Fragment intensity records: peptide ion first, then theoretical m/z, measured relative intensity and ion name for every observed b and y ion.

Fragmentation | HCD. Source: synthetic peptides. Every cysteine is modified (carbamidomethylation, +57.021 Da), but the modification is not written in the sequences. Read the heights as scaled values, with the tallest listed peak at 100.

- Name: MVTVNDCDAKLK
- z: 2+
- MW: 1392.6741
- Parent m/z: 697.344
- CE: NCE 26
mz;RelativeIntensity;assignment
147.113;11;y1
231.116;44;b2
260.197;12;y2
332.164;30;b3
388.292;3;y3
431.232;3;b4
459.329;8;y4
482.232;13;y8(2+)
531.766;5;y9(2+)
545.275;3;b5
582.290;100;y10(2+)
631.824;20;y11(2+)
660.302;4;b6
734.387;13;y6
849.413;17;y7
935.360;3;b8
963.456;82;y8
1062.525;32;y9
1163.573;77;y10
1247.576;8;b11

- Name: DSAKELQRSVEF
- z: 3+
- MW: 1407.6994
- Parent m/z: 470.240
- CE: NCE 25
mz;RelativeIntensity;assignment
166.086;72;y1
203.066;5;b2
295.129;2;y2
464.746;5;b8(2+)
508.262;9;b9(2+)
531.241;3;b5
557.796;27;b10(2+)
568.309;2;y9(2+)
603.828;11;y10(2+)
622.318;100;b11(2+)
637.330;2;y5
644.325;2;b6
647.344;3;y11(2+)

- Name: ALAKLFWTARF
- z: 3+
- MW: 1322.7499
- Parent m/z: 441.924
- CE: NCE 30
mz;RelativeIntensity;assignment
166.086;1;y1
185.128;26;b2
247.640;3;y4(2+)
256.166;3;b3
322.187;5;y2
340.679;2;y5(2+)
384.261;4;b4
393.224;38;y3
494.272;100;y4
497.345;10;b5
534.803;20;y8(2+)
570.322;31;y9(2+)
626.864;6;y10(2+)
644.413;16;b6
680.352;66;y5
827.420;65;y6
830.492;2;b7
940.504;60;y7

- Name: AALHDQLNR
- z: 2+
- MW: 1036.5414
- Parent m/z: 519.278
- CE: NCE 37
mz;RelativeIntensity;assignment
143.081;11;b2
175.119;14;y1
289.162;7;y2
391.699;100;y6(2+)
393.224;4;b4
402.246;8;y3
448.241;14;y7(2+)
483.759;6;y8(2+)
508.251;4;b5
530.305;46;y4
636.310;4;b6
645.331;86;y5
749.394;1;b7
782.390;51;y6
895.474;11;y7
966.512;2;y8

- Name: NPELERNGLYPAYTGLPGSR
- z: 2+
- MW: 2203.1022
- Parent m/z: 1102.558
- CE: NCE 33
mz;RelativeIntensity;assignment
175.119;41;y1
212.103;12;b2
341.146;13;b3
416.225;48;y4
586.331;14;y6
739.373;11;b6
811.426;100;y15(2+)
853.416;9;b7
932.489;80;y17(2+)
997.010;41;y18(2+)
1018.532;89;y10
1045.537;15;y19(2+)
1181.595;45;y11
1186.585;35;b10
1294.679;11;y12
1351.700;11;y13
1465.743;32;y14

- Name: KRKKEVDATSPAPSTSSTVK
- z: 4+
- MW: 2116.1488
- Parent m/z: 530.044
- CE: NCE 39
mz;RelativeIntensity;assignment
147.113;12;y1
246.181;7;y2
285.203;2;b2
347.229;6;y3
385.256;2;b6(2+)
403.716;38;y8(2+)
413.298;3;b3
434.261;8;y4
442.769;6;b7(2+)
478.288;11;b8(2+)
521.293;11;y5
528.812;15;b9(2+)
572.328;100;b10(2+)
620.854;5;b11(2+)
622.341;18;y6
656.373;15;b12(2+)
670.436;2;b5
709.373;29;y7
769.504;2;b6
806.425;36;y8
877.463;2;y9
884.531;3;b7
955.568;2;b8
1143.648;1;b10

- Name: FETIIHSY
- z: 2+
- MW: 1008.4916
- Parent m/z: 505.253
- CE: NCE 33
mz;RelativeIntensity;assignment
182.081;35;y1
269.113;15;y2
277.118;45;b2
406.172;100;y3
519.256;34;y4
632.340;15;y5
733.388;51;y6
862.430;27;y7

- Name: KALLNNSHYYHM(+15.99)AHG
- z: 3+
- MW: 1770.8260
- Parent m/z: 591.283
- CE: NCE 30
mz;RelativeIntensity;assignment
200.139;8;b2
213.098;28;y2
284.135;10;y3
313.223;6;b3
426.307;5;b4
431.171;10;y4
439.746;24;b8(2+)
447.682;14;y7(2+)
516.211;6;y8(2+)
521.277;17;b9(2+)
568.230;19;y5
602.809;5;b10(2+)
616.749;4;y10(2+)
671.339;5;b11(2+)
673.770;27;y11(2+)
730.312;38;y12(2+)
731.293;29;y6
741.425;8;b7
744.856;12;b12(2+)
780.375;16;b13(2+)
786.854;64;y13(2+)
822.373;100;y14(2+)
878.484;7;b8
894.356;21;y7
1031.415;4;y8

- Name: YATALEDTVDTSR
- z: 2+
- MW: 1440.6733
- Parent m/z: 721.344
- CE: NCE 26
mz;RelativeIntensity;assignment
175.119;2;y1
235.108;36;b2
262.151;4;y2
336.155;26;b3
363.199;12;y3
407.193;15;b4
478.226;18;y4
518.251;11;y9(2+)
520.277;10;b5
553.770;2;y10(2+)
577.294;12;y5
604.294;14;y11(2+)
639.812;1;y12(2+)
649.319;4;b6
678.342;23;y6
764.346;2;b7
793.369;54;y7
865.394;1;b8
922.411;100;y8
1035.495;66;y9
1106.532;33;y10
1207.580;29;y11
1278.617;5;y12

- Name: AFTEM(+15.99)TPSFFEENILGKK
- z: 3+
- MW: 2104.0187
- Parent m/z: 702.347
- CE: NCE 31
mz;RelativeIntensity;assignment
147.113;21;y1
219.113;59;b2
275.208;8;y2
320.160;13;b3
332.229;43;y3
336.724;3;y6(2+)
401.245;3;y7(2+)
445.313;36;y4
449.203;2;b4
465.766;5;y8(2+)
539.301;14;y9(2+)
558.397;10;y5
612.835;10;y10(2+)
656.351;10;y11(2+)
672.440;21;y6
697.286;3;b6
704.877;100;y12(2+)
755.401;40;y13(2+)
801.483;35;y7
828.919;24;y14(2+)
893.440;14;y15(2+)
930.525;46;y8
943.964;22;y16(2+)
1077.594;40;y9
1224.662;17;y10
1311.694;13;y11
1408.747;57;y12
1509.795;10;y13

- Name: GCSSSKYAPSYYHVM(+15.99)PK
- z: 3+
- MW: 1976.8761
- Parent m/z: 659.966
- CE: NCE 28
mz;RelativeIntensity;assignment
147.113;13;y1
218.059;53;b2
244.166;45;y2
305.091;6;b3
314.168;37;y5(2+)
391.201;41;y3
395.699;28;y6(2+)
421.179;7;b8(2+)
469.705;13;b9(2+)
477.231;7;y7(2+)
490.269;51;y4
513.221;4;b10(2+)
569.273;92;y9(2+)
594.753;5;b11(2+)
604.792;21;y10(2+)
607.250;5;b6
627.328;98;y5
686.324;23;y11(2+)
744.814;20;b13(2+)
770.314;23;b7
790.392;60;y6
793.887;25;y13(2+)
837.403;33;y14(2+)
841.351;71;b8
867.866;22;b15(2+)
880.919;100;y15(2+)
953.455;24;y7
1025.436;27;b10
1040.487;20;y8
1137.540;54;y9
1188.499;29;b11
1208.577;13;y10

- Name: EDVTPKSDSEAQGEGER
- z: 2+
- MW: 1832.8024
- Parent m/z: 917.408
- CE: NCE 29
mz;RelativeIntensity;assignment
175.119;7;y1
245.077;14;b2
344.145;14;b3
361.183;10;y3
445.193;10;b4
547.247;7;y5
646.789;7;y12(2+)
675.306;3;y6
695.316;100;y13(2+)
745.840;28;y14(2+)
746.343;24;y7
795.374;28;y15(2+)
852.887;3;y16(2+)
875.385;3;y8
962.417;17;y9
1077.444;10;y10
1164.476;41;y11
1292.571;7;y12
1389.624;59;y13
1490.672;7;y14

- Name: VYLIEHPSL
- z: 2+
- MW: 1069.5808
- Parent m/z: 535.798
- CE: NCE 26
mz;RelativeIntensity;assignment
132.102;1;y1
263.139;51;b2
316.187;9;y3
376.223;13;b3
404.732;4;y7(2+)
453.246;6;y4
486.263;6;y8(2+)
489.307;1;b4
582.288;15;y5
695.372;37;y6
755.409;2;b6
808.456;100;y7
971.520;21;y8